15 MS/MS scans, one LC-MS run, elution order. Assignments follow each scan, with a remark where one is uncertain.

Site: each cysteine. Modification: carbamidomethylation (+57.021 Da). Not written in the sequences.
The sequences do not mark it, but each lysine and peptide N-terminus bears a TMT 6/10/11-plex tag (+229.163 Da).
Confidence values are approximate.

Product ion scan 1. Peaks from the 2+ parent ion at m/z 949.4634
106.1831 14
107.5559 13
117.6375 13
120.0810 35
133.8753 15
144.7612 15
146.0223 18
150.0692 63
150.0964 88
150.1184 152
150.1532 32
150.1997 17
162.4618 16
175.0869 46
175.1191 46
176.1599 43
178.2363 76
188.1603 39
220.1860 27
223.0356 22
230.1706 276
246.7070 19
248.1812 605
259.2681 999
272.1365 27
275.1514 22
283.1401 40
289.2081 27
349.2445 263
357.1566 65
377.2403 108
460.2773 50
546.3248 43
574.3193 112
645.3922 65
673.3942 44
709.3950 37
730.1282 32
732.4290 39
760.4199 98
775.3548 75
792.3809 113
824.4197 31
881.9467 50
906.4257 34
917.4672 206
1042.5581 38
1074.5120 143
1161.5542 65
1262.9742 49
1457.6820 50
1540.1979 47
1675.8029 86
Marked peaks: y1+ +R = 175.1191; y6+ = 792.3809; y7+ +N = 906.4257; y9+ +PA = 1074.5120; y10+ +S = 1161.5542; b1+ +F = 377.2403; b5+ = 824.4197; y2-NH3+ = 272.1365; y6-NH3+ = 775.3548; b2-CH4SO+ = 460.2773; b3-CH4SO+ = 574.3193; b5-CH4SO+ = 760.4199; b8-CH4SO+ = 1042.5581; a1+ = 349.2445; prec-CH4SO++ = 917.4672; immonium F = 120.0810; cleaved tag = 230.1706
Candidates, best first: {"FM[Oxidation]NVSPANP[Oxidation]GWFNR": "very low", "FM[Oxidation]NVSPANPGW[Oxidation]FNR": "very low"}

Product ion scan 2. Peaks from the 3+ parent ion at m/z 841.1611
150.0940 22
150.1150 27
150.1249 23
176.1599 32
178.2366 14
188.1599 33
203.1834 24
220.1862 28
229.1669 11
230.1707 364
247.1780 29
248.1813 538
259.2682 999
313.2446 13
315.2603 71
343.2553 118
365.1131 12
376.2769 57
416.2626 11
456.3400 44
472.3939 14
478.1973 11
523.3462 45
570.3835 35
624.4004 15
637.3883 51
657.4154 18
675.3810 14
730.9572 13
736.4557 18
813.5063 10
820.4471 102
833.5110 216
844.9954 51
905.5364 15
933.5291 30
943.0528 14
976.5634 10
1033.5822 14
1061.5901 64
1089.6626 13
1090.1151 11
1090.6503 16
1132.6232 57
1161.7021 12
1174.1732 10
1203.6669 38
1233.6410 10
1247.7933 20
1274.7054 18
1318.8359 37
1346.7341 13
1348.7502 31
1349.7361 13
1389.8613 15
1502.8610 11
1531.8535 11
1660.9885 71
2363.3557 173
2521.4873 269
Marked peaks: y1+ +K = 376.2769; y2+ +F = 523.3462; y3+ +N = 637.3883; y4+ +V = 736.4557; y5+ +P = 833.5110; y7+ +GK = 1247.7933; y7++ = 624.4004; y8+ +A = 1318.8359; y9+ +A = 1389.8613; y10++ +A = 730.9572; y14++ = 976.5634; y15++ +N = 1033.5822; y16++ +I = 1090.1151; b1+ +I = 343.2553; b2+ +I = 456.3400; b3+ +N = 570.3835; b4+ +S = 657.4154; b5+ +M[Dioxidation] = 820.4471; b6+ +L = 933.5291; b7+ +Q = 1061.5901; b8+ +A = 1132.6232; b9+ +A = 1203.6669; b10+ +A = 1274.7054; b12++ +GK = 844.9954; b14++ +PV = 943.0528; a1+ = 315.2603; a6+ = 905.5364; prec+ = 2521.4873; NSM[Dioxidation] internal = 365.1131; INSM[Dioxidation] internal = 478.1973; cleaved tag = 230.1707
Candidates, best first: {"IINSM[Dioxidation]LQAAAGKPVNFK": "fairly high"}
Chemical formula: C105[13C]12H196N25[15N]3O30S; Calculated mass: 2520.4707 Da; Mass error: -3.6 ppm; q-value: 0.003; Protein match: Global transcriptional regulator CodY (codY, P39779); Residues the ladder does not order: G11-K12

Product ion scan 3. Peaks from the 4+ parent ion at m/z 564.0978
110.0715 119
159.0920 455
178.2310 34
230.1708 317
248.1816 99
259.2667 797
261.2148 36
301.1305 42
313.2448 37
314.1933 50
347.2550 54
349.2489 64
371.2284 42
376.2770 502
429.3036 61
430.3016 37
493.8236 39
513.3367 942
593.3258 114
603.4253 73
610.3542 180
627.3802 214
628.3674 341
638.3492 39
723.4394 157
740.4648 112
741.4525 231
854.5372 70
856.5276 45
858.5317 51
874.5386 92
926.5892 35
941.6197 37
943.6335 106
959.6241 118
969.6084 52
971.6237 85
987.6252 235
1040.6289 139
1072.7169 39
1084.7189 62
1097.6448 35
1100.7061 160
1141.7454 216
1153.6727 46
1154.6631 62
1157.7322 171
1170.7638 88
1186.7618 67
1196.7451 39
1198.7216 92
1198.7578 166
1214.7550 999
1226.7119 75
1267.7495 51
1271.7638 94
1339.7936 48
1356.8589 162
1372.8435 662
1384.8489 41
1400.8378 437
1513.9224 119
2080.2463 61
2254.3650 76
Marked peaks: y1+ +K = 376.2770; y2+ +H = 513.3367; y3+ +N = 627.3802; y3++ = 314.1933; y4+ +I = 740.4648; y8+ = 1153.6727; b4+ = 874.5386; b5+ +I = 987.6252; b6+ +L = 1100.7061; b7+ +G = 1157.7322; b8+ +G = 1214.7550; b9+ +W = 1400.8378; b10+ +I = 1513.9224; y3-NH3+ = 610.3542; y4-NH3+ = 723.4394; b4-H2O+ = 856.5276; b5-H2O+ = 969.6084; b8-H2O+ = 1196.7451; a6+ = 1072.7169; a8+ = 1186.7618; a9+ = 1372.8435; GGW internal = 301.1305; SILG internal = 371.2284; immonium H = 110.0715; immonium W = 159.0920; cleaved tag = 230.1708
Candidates, best first: {"KP[Oxidation]SSILGGWIINHK": "medium"}

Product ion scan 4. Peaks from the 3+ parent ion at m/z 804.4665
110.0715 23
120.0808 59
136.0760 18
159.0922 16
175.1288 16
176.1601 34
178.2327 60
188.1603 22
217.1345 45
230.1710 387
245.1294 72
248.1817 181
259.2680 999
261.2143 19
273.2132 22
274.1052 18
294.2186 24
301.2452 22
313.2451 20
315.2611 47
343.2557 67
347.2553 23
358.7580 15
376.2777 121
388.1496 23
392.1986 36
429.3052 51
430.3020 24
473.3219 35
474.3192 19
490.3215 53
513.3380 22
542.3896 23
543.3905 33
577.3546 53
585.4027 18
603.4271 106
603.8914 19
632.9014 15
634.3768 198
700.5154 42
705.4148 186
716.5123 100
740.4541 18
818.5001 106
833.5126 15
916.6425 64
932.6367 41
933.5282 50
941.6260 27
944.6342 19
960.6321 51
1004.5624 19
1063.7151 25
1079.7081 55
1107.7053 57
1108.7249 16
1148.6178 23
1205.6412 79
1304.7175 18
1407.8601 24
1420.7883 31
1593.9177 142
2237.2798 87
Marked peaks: y1+ +K = 376.2777; y2+ +N = 490.3215; y3+ +S = 577.3546; y4+ +G = 634.3768; y5+ +A = 705.4148; y6+ +L = 818.5001; y7+ +D = 933.5282; y8+ +A = 1004.5624; y10+ +GS = 1148.6178; y11+ +G = 1205.6412; y12+ +V = 1304.7175; b1++ +K = 294.2186; b2+ +I = 700.5154; b4+ +P[Oxidation]F = 960.6321; b5+ +F = 1107.7053; b6++ +V = 603.8914; b9+ +GGS = 1407.8601; b11+ +AD = 1593.9177; a4+ = 932.6367; a5+ = 1079.7081; SAD internal = 274.1052; immonium F = 120.0808; cleaved tag = 230.1710
Candidates, best first: {"KIP[Oxidation]FFVGGSADLAGSNK": "low"}

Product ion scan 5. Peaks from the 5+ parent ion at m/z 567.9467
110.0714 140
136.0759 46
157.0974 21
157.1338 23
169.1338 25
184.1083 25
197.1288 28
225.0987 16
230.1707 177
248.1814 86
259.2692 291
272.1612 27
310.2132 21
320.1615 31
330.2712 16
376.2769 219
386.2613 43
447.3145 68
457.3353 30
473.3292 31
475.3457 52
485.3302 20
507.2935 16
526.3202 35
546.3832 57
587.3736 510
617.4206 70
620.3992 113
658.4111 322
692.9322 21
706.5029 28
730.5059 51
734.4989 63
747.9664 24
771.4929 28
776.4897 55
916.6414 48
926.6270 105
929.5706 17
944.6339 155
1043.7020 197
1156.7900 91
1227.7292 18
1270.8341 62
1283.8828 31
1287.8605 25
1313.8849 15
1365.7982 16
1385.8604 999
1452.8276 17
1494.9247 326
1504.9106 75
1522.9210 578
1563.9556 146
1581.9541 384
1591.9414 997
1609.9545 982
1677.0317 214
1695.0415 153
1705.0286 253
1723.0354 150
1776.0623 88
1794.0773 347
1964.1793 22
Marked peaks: y1+ +K = 376.2769; y2+ +A = 447.3145; y4+ +GT[Dehydrated] = 587.3736; y5+ +A = 658.4111; y6+ +L = 771.4929; y8+ +GT = 929.5706; b2+ +KF = 734.4989; b4+ +PL = 944.6339; b5+ +V = 1043.7020; b6+ +L = 1156.7900; b8+ +GG = 1270.8341; b9+ +D = 1385.8604; b10+ +H = 1522.9210; b11+ +S = 1609.9545; b12+ +I = 1723.0354; b13+ +A = 1794.0773; b15+ +IG = 1964.1793; b4-H2O+ = 926.6270; b10-H2O+ = 1504.9106; b11-H2O+ = 1591.9414; b12-H2O+ = 1705.0286; b13-H2O+ = 1776.0623; a2+ = 706.5029; a4+ = 916.6414; a10+ = 1494.9247; a11+ = 1581.9541; a12+ = 1695.0415; HS internal = 225.0987; SIA internal = 272.1612; PLV internal = 310.2132; immonium H = 110.0714; cleaved tag = 230.1707
Candidates, best first: {"KFPLVLGGDHSIAIGTLAGT[Dehydrated]AK": "fairly high"}
Chemical formula: C123[13C]12H222N29[15N]3O33; Calculated mass: 2834.6991 Da; Mass error: -0.7 ppm; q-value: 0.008; Protein match: Arginase (rocF, P39138); Residues the ladder does not order: K1-F2, P3-L4, G19-T20

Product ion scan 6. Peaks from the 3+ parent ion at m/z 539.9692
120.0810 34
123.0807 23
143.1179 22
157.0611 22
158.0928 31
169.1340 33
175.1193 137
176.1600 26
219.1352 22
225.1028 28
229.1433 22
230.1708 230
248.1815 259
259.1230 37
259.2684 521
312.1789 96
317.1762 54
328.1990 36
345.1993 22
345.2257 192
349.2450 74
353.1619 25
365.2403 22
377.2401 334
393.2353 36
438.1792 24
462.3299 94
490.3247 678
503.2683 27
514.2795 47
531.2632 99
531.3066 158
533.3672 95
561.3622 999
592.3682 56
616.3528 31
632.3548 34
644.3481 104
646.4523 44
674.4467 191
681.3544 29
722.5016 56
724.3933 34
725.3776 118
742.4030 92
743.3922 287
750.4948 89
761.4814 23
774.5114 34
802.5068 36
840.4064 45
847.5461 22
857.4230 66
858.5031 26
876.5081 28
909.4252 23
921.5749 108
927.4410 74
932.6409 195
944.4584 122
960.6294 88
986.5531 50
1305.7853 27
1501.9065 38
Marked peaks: y1+ +R = 175.1193; y3+ +GL = 345.2257; y4+ +W = 531.3066; y6+ +QT[Dehydrated] = 742.4030; y7+ +D = 857.4230; y8+ +S = 944.4584; b1+ +F = 377.2401; b2+ +L = 490.3247; b3+ +A = 561.3622; b4+ +L = 674.4467; b5+ +S = 761.4814; b6+ +D = 876.5081; y1-NH3+ = 158.0928; y3-NH3+ = 328.1990; y4-NH3+ = 514.2795; y6-H2O+ = 724.3933; y6-NH3+ = 725.3776; y7-NH3+ = 840.4064; y8-NH3+ = 927.4410; b6-H2O+ = 858.5031; b7-H2O+ = 986.5531; a1+ = 349.2450; a2+ = 462.3299; a3+ = 533.3672; a4+ = 646.4523; immonium F = 120.0810; cleaved tag = 230.1708
Candidates, best first: {"FLALSDQT[Dehydrated]WGLR": "very low"}

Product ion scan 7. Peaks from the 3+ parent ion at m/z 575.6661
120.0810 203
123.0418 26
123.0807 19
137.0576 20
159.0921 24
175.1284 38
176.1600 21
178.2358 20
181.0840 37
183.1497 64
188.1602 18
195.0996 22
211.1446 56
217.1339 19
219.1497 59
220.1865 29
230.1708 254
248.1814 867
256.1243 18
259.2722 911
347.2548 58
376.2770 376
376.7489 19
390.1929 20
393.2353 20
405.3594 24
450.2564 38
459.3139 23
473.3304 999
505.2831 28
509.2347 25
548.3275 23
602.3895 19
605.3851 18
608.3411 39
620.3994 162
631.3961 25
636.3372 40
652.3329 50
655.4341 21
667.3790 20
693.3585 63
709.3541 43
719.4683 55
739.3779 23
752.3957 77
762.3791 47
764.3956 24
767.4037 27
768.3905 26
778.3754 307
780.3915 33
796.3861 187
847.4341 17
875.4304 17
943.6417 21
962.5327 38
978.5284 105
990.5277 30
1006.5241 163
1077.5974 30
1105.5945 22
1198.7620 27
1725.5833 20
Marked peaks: y1+ +K = 376.2770; y2+ +P = 473.3304; y3+ +F = 620.3994; y4+ +V = 719.4683; b1+ +Y = 393.2353; b2+ +G = 450.2564; b3+ +W[Oxidation] = 652.3329; b4+ +G = 709.3541; b5+ +S = 796.3861; b7+ +PL = 1006.5241; b8+ +V = 1105.5945; y3-H2O+ = 602.3895; b5-H2O+ = 778.3754; b6-H2O+ = 875.4304; a5+ = 768.3905; a7+ = 978.5284; a8+ = 1077.5974; PL-CO internal = 183.1497; PL internal = 211.1446; immonium F = 120.0810; immonium W = 159.0921; cleaved tag = 230.1708
Candidates, best first: {"YGW[Oxidation]GSPLVFPK": "medium"}

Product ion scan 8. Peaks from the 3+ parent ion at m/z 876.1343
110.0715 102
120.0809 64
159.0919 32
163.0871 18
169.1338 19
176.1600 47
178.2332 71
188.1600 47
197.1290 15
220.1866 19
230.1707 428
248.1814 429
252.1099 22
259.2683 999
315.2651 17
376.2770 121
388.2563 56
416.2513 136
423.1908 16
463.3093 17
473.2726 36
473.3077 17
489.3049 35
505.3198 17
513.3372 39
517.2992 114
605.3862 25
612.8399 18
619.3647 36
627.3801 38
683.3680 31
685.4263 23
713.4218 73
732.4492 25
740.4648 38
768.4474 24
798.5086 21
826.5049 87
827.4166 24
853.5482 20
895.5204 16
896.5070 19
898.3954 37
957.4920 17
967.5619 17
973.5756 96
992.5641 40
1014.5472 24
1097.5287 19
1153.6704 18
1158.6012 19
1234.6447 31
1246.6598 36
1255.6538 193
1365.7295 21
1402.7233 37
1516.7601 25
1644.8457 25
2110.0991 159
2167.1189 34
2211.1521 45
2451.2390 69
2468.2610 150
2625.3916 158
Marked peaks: no assignments
Candidates, best first: unidentified

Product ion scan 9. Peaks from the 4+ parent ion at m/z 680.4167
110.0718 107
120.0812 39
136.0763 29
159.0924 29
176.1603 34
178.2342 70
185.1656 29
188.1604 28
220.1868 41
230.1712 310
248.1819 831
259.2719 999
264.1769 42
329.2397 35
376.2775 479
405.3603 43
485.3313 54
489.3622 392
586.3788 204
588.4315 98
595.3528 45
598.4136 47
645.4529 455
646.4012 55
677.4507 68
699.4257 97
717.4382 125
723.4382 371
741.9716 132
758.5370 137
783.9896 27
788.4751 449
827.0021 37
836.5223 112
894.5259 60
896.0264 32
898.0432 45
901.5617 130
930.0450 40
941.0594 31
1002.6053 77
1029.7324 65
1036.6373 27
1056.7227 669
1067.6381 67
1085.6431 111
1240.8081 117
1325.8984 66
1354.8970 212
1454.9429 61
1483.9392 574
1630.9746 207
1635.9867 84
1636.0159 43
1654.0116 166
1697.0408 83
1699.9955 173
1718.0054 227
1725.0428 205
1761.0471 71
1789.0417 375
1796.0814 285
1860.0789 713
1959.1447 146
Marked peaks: y1+ +K = 376.2775; y2+ +L = 489.3622; y3+ +V = 588.4315; y4+ +G = 645.4529; y5+ +L = 758.5370; b1+ +V = 329.2397; b3+ +GV = 485.3313; b4+ +L = 598.4136; b6+ +TK = 1056.7227; b8+ +PS = 1240.8081; b9++ +L = 677.4507; b10++ +E = 741.9716; b13++ +M[Oxidation]SA = 894.5259; b14++ +A = 930.0450; cleaved tag = 230.1712
Candidates, best first: {"VGVLTKPSLEM[Oxidation]SAAVLGVLK selected as M+3": "fairly high"}
Chemical formula: C115[13C]12H222N25[15N]3O33S; Calculated mass: 2714.6588 Da; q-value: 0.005; Residues the ladder does not order: G2-V3, T5-K6, P7-S8, M11-A13

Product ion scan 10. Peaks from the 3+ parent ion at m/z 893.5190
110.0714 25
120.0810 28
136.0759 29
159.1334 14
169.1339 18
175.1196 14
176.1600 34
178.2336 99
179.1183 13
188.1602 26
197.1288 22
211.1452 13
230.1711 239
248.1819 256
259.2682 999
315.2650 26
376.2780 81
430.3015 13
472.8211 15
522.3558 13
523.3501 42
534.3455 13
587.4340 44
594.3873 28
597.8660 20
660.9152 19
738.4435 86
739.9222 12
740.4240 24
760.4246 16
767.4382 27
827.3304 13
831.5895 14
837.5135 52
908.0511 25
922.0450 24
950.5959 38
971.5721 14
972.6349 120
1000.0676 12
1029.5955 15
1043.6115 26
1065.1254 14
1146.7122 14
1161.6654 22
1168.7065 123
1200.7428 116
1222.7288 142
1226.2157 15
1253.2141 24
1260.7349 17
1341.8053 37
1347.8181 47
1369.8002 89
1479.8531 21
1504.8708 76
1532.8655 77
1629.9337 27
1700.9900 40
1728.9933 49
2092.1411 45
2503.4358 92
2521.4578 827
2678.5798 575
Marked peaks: y1+ +K = 376.2780; y2+ +F = 523.3501; y3+ +A = 594.3873; y5+ +GS = 738.4435; y6+ +V = 837.5135; y7+ +L = 950.5959; y9+ +PV = 1146.7122; y17+ = 2092.1411; b1+ +K = 587.4340; b5+ = 972.6349; b7+ +VE[Cation:Na] = 1222.7288; b8+ +F = 1369.8002; b9+ +Y = 1532.8655; b11+ +PV = 1728.9933; a8+ = 1341.8053; a9+ = 1504.8708; a11+ = 1700.9900; prec+ = 2678.5798; immonium F = 120.0810; immonium Y = 136.0759; cleaved tag = 230.1711
Candidates, best first: {"KGTLNVEFYPVLVGSAFK plus a sodium ion in place of a proton (+21.982 Da), site not determined": "fairly high"}
Protein match: Elongation factor G (fusA, P80868)

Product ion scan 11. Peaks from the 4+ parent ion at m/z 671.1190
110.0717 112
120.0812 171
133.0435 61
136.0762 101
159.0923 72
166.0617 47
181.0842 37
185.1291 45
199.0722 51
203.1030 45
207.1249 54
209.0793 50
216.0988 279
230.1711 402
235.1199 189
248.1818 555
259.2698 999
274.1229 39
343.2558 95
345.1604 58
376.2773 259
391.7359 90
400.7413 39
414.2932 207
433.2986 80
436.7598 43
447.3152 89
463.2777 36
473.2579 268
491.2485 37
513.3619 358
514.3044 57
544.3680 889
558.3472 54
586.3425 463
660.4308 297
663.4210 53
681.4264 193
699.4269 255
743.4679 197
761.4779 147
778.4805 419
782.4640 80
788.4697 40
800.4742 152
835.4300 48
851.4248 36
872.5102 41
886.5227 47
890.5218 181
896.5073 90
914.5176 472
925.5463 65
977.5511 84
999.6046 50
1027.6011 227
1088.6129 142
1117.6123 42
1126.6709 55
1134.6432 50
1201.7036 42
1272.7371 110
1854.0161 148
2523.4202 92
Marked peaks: y1+ +K = 376.2773; y2+ +A = 447.3152; y3+ +P = 544.3680; y4+ +H = 681.4264; y5+ +P = 778.4805; y6+ +F = 925.5463; y6++ = 463.2777; y7+ +Y = 1088.6129; y8+ +I = 1201.7036; y9+ +A = 1272.7371; b1+ +I = 343.2558; b2+ +A = 414.2932; b3+ +V = 513.3619; b4+ +F = 660.4308; b5+ +T = 761.4779; b6+ +E = 890.5218; b7+ +S = 977.5511; y4-H2O+ = 663.4210; b5-H2O+ = 743.4679; b6-H2O+ = 872.5102; b9-H2O+ = 1117.6123; LA internal = 185.1291; PH-CO internal = 207.1249; PH internal = 235.1199; CL internal = 274.1229; CLA internal = 345.1604; immonium H = 110.0717; immonium F = 120.0812; immonium C(cam) = 133.0435; immonium Y = 136.0762; cleaved tag = 230.1711
Candidates, best first: {"IAVFTESGTCLAIYFPHPAK selected as M+1": "high"}
Chemical formula: C120[13C]8H196N26[15N]2O32S; Calculated mass: 2679.4500 Da; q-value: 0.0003; Protein match: tRNA pseudouridine synthase B (truB, P32732); Residues the ladder does not order: G8-L11

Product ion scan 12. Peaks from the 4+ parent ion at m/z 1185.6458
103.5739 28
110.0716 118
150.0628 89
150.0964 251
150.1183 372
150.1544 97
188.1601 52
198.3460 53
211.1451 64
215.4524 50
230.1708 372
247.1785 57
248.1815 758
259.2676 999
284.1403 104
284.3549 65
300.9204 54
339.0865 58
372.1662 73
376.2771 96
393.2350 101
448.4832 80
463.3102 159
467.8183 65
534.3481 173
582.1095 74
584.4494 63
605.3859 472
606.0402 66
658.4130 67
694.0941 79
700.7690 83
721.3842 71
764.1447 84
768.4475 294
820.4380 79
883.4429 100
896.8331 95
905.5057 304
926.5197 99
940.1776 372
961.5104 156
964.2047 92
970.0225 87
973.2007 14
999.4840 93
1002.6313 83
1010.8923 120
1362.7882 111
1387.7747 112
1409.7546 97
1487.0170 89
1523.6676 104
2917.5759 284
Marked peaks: y1+ +K = 376.2771; y2+ +S = 463.3102; y3+ +A = 534.3481; y4+ +A = 605.3859; y5+ +Y = 768.4475; y6+ +H = 905.5057; b1+ +Y = 393.2350; b5+ = 883.4429; HYA internal = 372.1662; immonium H = 110.0716; cleaved tag = 230.1708
Candidates, best first: {"YFVEN[Deamidated]DIKGTVINMSSVHEKIPWPLFVHYAASK selected as M+2": "fairly high"}
Chemical formula: C211[13C]16H346N46[15N]4O57S; Calculated mass: 4736.5852 Da; Protein match: glucose 1-dehydrogenase [NAD(P)(+)] (Q9F5L5); Residues the ladder does not order: F2-N5, D6-V27

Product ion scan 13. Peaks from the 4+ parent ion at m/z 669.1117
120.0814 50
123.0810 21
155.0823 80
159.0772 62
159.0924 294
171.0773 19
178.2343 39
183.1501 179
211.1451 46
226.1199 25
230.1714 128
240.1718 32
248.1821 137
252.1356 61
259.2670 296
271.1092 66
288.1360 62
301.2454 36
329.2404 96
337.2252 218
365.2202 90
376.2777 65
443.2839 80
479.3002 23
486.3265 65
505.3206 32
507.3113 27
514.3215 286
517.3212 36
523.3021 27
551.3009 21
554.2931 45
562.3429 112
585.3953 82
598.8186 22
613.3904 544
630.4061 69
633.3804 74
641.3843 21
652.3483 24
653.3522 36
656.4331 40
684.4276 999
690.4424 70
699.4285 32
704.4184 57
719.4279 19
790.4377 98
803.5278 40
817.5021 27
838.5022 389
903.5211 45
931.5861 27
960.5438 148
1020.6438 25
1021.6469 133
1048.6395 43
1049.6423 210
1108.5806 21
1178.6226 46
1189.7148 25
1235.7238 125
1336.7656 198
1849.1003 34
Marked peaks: y1+ +K = 376.2777; y2+ +E = 505.3206; y3+ +G = 562.3429; y4+ +A = 633.3804; y5+ +A = 704.4184; y6+ +L = 817.5021; y11+ = 1336.7656; b1+ +V = 329.2404; b3+ +ST = 517.3212; b4+ +I = 630.4061; b5+ +C = 790.4377; b6+ +I = 903.5211; b7+ +G = 960.5438; b9+ +M[Oxidation]A = 1178.6226; a1+ = 301.2454; immonium F = 120.0814; cleaved tag = 230.1714
Candidates, best first: {"VSTICIGM[Oxidation]AASMGAFLLAAGEK selected as M+1": "high"}
Chemical formula: C111[13C]8H200N26[15N]2O34S3; Calculated mass: 2671.4153 Da; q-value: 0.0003; Protein match: ATP-dependent Clp protease proteolytic subunit (clpP, P80244); Residues the ladder does not order: S2-T3, M8-A9, A10-S11, M12-L16

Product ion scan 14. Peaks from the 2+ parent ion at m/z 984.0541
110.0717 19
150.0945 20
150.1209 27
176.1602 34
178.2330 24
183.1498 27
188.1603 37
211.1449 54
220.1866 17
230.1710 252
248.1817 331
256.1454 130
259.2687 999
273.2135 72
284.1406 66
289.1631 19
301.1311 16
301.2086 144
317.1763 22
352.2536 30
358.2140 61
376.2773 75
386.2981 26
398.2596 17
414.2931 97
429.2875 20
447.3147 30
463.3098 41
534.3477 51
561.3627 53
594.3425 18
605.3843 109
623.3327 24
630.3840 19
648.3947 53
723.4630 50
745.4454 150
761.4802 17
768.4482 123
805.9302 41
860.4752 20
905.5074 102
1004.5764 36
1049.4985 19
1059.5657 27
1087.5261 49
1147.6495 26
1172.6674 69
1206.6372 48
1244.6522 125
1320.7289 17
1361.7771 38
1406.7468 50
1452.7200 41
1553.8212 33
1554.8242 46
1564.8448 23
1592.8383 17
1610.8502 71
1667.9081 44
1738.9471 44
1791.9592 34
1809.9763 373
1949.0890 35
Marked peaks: y1+ +K = 376.2773; y2+ +A = 447.3147; y4+ +YL = 723.4630; y5+ +D[Cation:Na] = 860.4752; y7+ +AQ = 1059.5657; y8+ +F = 1206.6372; y10+ +SI = 1406.7468; y11+ +F = 1553.8212; b1+ +A = 301.2086; b2+ +L = 414.2931; b3+ +F = 561.3627; b4+ +S = 648.3947; b5+ +I = 761.4802; b9+ = 1244.6522; b4-H2O+ = 630.3840; a1+ = 273.2135; a2+ = 386.2981; cleaved tag = 230.1710; y11+ isotope = 1554.8242
Candidates, best first: {"ALFSIFAQDYLAK with a sodium ion in place of a proton (+21.982 Da) (unlocalised)": "fairly high"}
Protein match: Spore coat protein I (cotI, O34656)

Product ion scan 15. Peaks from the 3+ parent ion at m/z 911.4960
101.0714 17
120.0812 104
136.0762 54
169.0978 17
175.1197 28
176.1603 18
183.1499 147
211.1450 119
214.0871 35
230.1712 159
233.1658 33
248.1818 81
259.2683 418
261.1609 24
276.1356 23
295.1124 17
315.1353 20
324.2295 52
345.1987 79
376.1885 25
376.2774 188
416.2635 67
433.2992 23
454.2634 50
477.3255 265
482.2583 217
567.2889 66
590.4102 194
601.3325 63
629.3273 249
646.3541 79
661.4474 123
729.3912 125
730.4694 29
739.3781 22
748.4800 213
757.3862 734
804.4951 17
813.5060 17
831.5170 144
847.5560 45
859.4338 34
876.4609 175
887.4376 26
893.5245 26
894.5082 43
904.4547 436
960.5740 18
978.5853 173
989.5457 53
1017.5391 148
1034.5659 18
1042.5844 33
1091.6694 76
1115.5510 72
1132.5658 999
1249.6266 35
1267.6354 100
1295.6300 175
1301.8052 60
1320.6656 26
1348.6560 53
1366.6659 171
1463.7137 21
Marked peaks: y1+ +K = 376.2774; y2+ +T = 477.3255; y3+ +L = 590.4102; y4+ +A = 661.4474; y5+ +S = 748.4800; y7+ +FM[Oxidation] = 1042.5844; b1+ +D = 345.1987; b2+ +H = 482.2583; b3+ +F = 629.3273; b4+ +Q = 757.3862; b5+ +F = 904.4547; b6+ +L = 1017.5391; b7+ +D = 1132.5658; b8+ +Y = 1295.6300; b9+ +A = 1366.6659; b10+ +P = 1463.7137; y5-H2O+ = 730.4694; y6-CH4SO+ = 831.5170; y7-CH4SO+ = 978.5853; y8-CH4SO+ = 1091.6694; y10-CH4SO+ = 1301.8052; b4-H2O+ = 739.3781; b7-NH3+ = 1115.5510; b9-H2O+ = 1348.6560; a2+ = 454.2634; a3+ = 601.3325; a4+ = 729.3912; a5+ = 876.4609; a6+ = 989.5457; a8+ = 1267.6354; AP internal = 169.0978; PI-CO internal = 183.1499; PI internal = 211.1450; FL-CO internal = 233.1658; FL internal = 261.1609; FQ internal = 276.1356; FM[Oxidation] internal = 295.1124; PIL internal = 324.2295; FLD internal = 376.1885; immonium Q = 101.0714; immonium F = 120.0812; immonium Y = 136.0762; cleaved tag = 230.1712
Candidates, best first: {"DHFQFLDYAPILFM[Oxidation]SALTK selected as M+1": "high"}
Chemical formula: C124[13C]8H197N25[15N]2O33S; Calculated mass: 2730.4497 Da; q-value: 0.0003; Protein match: GTPase Der (der, P50743); Residues the ladder does not order: F13-M14

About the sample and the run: The sample material stems from Bacillus subtilis PY79. Conditions of this sample: strain: PY79; material: mature spores; extract: high pH reversed-phase peptide fraction; fraction: 8. The peptides come from proteins digested with trypsin. The mass spectrometer was Orbitrap Fusion.